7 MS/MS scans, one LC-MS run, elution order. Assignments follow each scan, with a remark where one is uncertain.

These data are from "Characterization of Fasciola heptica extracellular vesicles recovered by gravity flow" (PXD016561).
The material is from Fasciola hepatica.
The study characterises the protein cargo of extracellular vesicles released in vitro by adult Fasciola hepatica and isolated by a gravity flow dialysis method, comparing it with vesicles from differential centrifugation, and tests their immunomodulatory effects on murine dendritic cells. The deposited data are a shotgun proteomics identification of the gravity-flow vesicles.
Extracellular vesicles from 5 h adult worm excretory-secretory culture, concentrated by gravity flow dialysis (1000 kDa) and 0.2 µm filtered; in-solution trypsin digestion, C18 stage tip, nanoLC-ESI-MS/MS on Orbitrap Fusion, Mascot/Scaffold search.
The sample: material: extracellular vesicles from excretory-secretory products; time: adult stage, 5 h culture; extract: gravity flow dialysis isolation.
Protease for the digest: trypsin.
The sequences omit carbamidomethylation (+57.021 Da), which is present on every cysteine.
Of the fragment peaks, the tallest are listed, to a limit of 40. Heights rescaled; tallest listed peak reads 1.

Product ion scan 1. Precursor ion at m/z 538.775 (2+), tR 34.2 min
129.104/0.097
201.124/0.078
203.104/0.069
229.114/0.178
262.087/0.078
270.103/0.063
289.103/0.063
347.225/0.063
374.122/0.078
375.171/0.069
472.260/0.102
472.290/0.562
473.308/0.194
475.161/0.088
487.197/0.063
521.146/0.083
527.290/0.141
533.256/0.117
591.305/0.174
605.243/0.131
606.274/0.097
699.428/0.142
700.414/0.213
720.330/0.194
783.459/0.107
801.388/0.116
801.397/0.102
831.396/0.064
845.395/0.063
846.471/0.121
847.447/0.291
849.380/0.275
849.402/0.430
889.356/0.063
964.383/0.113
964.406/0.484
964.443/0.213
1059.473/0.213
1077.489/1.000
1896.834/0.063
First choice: no peptide assigned

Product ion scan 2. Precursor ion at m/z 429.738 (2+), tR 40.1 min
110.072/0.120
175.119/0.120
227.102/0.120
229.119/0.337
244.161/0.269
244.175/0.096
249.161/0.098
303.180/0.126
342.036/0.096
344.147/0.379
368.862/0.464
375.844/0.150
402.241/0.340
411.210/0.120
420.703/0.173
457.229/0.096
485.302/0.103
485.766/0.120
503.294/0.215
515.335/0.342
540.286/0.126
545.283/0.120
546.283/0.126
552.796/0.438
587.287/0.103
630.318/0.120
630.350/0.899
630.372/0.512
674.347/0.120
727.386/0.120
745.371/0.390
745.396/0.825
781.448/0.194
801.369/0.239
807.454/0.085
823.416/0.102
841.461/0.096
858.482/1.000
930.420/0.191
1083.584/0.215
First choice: LDDLVQR 95%
From protein: Synaptobrevin YKT6-B (D915_007742, A0A4E0R377)
Species: Fasciola hepatica
Peak annotations: 175.119: y1 | 229.119: b2 | 303.180: y2 | 344.147: b3 | 402.241: y3 | 457.229: b4 | 515.335: y4 | 630.350: y5 | 727.386: y6-H2O | 745.396: y6

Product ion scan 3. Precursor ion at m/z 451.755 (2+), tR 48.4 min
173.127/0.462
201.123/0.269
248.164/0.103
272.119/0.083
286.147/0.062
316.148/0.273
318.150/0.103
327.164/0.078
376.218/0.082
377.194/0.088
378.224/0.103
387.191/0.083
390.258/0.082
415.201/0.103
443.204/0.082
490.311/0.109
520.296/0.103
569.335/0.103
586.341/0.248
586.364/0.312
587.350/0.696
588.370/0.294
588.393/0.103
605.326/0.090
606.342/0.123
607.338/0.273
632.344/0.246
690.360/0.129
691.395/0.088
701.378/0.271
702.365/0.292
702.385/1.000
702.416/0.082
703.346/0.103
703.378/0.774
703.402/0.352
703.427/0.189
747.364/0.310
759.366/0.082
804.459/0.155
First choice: unknown

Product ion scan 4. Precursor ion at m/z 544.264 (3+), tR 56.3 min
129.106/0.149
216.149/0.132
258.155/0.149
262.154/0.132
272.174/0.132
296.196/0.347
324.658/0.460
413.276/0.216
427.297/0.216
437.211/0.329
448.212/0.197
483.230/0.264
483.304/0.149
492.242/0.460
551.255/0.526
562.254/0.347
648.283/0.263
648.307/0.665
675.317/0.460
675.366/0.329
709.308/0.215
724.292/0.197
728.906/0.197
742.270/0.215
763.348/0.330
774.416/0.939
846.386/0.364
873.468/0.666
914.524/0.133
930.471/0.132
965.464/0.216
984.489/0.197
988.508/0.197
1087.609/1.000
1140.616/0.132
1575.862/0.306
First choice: no reliable match

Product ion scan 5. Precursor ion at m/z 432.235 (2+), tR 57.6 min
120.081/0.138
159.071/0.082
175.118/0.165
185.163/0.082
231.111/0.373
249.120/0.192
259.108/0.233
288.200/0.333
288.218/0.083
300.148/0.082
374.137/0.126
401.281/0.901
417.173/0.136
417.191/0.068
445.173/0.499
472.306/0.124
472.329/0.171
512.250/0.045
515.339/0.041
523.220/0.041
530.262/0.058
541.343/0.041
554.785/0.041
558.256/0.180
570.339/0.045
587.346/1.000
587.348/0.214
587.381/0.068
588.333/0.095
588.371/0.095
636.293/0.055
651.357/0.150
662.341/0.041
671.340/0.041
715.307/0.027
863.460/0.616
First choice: none found

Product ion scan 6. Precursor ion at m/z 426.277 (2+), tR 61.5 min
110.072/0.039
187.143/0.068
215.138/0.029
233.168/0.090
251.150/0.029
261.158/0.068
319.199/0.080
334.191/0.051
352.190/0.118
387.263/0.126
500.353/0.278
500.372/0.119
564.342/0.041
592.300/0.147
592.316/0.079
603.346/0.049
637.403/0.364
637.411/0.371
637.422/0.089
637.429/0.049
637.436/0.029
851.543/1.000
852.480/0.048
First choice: no confident match

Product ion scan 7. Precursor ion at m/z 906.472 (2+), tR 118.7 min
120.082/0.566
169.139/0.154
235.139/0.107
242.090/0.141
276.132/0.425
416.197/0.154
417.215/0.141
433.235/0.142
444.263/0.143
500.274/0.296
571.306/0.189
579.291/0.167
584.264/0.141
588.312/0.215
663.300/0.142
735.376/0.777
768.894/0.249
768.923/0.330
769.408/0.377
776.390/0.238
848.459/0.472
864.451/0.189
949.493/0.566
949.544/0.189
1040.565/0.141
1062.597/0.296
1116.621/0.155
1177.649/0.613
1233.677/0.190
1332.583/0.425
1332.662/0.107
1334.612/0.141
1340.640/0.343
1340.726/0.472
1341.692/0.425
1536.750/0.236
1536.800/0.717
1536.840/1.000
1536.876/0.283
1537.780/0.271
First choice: FQPVYDLTIGVEFGAR 90%
From protein: RAB2B member RAS oncogene family (D915_006595, A0A4E0R3Z6)
Species: Fasciola hepatica
Peak annotations: 120.082: immonium F | 276.132: b2 | 579.291: y5 | 735.376: y7 | 768.894: y14++ | 848.459: y8 | 949.493: y9 | 1062.597: y10 | 1536.800: y14